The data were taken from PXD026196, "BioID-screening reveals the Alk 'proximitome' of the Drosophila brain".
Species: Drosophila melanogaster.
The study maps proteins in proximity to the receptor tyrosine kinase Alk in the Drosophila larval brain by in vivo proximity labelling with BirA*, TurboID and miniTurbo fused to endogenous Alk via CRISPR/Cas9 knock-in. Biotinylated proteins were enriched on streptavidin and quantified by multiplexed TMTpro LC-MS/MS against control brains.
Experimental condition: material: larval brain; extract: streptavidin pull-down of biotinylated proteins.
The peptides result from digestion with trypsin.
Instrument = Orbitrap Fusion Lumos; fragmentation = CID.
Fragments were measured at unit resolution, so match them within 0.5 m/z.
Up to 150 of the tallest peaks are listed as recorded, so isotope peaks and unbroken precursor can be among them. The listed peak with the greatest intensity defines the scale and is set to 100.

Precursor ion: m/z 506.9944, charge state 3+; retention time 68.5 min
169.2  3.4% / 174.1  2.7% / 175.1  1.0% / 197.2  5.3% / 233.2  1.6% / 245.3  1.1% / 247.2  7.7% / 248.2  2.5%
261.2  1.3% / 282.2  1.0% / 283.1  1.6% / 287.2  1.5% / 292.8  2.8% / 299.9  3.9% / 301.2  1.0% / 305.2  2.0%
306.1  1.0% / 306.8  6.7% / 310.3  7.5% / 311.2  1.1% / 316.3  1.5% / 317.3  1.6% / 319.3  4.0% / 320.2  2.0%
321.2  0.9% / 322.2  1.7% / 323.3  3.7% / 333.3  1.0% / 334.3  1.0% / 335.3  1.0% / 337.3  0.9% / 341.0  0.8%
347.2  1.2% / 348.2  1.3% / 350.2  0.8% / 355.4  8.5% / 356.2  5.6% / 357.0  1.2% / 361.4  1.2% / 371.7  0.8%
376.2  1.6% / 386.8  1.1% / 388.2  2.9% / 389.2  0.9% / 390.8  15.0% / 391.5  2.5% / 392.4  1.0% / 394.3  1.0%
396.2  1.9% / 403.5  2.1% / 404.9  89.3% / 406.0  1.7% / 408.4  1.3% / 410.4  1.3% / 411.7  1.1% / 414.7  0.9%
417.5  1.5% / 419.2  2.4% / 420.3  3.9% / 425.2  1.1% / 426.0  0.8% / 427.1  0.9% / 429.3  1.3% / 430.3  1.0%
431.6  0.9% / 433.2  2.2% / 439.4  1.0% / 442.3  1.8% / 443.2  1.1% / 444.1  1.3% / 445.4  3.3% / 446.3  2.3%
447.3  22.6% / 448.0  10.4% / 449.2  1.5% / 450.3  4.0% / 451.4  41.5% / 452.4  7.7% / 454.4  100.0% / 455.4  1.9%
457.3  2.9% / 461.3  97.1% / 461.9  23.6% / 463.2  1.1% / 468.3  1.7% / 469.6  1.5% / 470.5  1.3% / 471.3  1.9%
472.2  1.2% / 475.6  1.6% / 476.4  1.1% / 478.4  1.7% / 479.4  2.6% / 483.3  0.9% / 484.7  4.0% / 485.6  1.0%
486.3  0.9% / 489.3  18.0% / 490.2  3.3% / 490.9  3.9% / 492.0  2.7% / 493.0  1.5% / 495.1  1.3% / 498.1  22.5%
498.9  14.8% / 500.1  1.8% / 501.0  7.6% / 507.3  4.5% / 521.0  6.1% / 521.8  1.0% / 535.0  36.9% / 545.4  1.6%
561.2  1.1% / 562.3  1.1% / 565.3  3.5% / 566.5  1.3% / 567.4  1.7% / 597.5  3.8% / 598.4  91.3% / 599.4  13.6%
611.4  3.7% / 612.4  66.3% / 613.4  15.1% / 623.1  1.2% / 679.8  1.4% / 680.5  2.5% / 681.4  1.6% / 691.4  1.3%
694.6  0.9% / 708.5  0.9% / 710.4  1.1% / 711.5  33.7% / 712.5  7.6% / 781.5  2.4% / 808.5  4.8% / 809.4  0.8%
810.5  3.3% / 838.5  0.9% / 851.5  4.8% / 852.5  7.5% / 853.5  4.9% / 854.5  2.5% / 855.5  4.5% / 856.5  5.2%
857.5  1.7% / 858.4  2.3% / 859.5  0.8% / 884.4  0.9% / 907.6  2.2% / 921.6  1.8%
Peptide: (tmtpro)-HGLPVIFK(tmtpro), probability 99%
Modified residues: a TMTpro tag on the N-terminus and a TMTpro tag on K8
Elemental formula: C61[13C]14H121N13[15N]4O15
Explained intensity: 60%
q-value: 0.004
From protein: Pyruvate carboxylase (Pcb, Q0E9E2)
Ions assigned: b4++ at 355.4; b5++ at 404.9; y1 at 451.4; y5++ at 454.4; b6++ at 461.3; b7++ at 535.0; y2 at 598.4; y2 isotope at 599.4; b3 at 612.4; b3 isotope at 613.4; y3 at 711.5; y3 isotope at 712.5; b5 at 808.5; b5 isotope at 809.4; y4 at 810.5; y5 at 907.6